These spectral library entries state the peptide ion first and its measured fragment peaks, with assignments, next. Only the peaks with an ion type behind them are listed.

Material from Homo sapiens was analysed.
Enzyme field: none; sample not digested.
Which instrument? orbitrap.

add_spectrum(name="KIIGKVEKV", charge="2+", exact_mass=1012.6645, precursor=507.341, mz_values=[72.080, 84.081, 86.097, 101.108, 225.160, 242.187, 246.182, 299.209, 398.279, 498.827, 659.411, 768.501, 772.497, 885.579, 896.596], intensity_values=[0.126, 1.000, 0.188, 0.100, 0.084, 0.096, 0.111, 0.102, 0.161, 0.089, 0.245, 0.094, 0.522, 0.109, 0.243], annotation=["imm. V", "imm. K-NH3", "imm. L/I", "a1", "b2-NH3", "b2", "y2", "int(IGK)", "int(IGKV)", "precursor-NH3^2", "y6", "b7", "y7", "y8", "b8"])
Estimated probability: 85%
Not ruled out: KILGKEVKV, probability 10%